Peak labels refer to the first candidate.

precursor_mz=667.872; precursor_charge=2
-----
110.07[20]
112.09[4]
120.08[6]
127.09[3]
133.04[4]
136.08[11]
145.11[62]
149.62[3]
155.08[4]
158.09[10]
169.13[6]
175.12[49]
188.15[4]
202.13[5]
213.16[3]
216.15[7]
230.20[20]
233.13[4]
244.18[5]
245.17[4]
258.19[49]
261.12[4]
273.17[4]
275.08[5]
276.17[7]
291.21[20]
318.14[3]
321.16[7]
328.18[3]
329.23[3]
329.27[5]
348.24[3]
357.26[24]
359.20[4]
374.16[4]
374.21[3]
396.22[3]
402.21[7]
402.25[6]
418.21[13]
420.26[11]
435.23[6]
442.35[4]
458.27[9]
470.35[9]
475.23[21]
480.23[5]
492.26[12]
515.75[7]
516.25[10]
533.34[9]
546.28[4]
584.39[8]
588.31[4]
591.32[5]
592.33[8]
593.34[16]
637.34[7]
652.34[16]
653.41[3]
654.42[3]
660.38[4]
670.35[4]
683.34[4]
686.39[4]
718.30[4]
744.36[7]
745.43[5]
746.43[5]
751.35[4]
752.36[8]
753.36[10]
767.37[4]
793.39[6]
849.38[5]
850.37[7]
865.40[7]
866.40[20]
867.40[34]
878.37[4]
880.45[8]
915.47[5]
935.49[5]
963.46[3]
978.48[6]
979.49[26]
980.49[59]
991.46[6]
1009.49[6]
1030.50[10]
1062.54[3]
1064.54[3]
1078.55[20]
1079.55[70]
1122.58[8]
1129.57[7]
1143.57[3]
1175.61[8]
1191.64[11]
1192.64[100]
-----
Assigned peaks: 175.12 [y1 +R], 435.23 [y3 +PY], 492.26 [y4 +G], 591.32 [y5 +V], 751.35 [y6 +C(cam)], 865.40 [y7 +N], 978.48 [y8 +L], 258.19 [b1 +(itraq4)-L], 357.26 [b2 +V], 470.35 [b3 +L], 584.39 [b4 +N], 158.09 [y1-NH3], 321.16 [y2-NH3], 418.21 [y3-NH3], 475.23 [y4-NH3], 230.20 [a1], 329.27 [a2], 442.35 [a3], 318.14 [int GPY], 112.09 [immonium R-NH3], 133.04 [immonium C(cam)], 136.08 [immonium Y], 145.11 [cleaved tag]
Assignment: (itraq4)-LVLNC(cam)VGPYR (very strong)
Molecular formula: C57[13C]3H99N16[15N]O15S | Calculated mass: 1333.7298 Da | Cleavages seen: 8 of 9 | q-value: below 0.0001 | From protein: Saccharopine dehydrogenase-like oxidoreductase (Sccpdh, Q8R127) | Protein's organism: Mus musculus | Precursor neutral mass: 1333.729 Da | Stretches of unproven order: P8-Y9

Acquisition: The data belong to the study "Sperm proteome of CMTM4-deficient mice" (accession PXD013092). The sample was prepared from Mus musculus. Recorded for this sample: material: sperm; itraq mix: Cmtm4 knockout and wild type. The digest was prepared with trypsin. Acquisition was done on Q Exactive.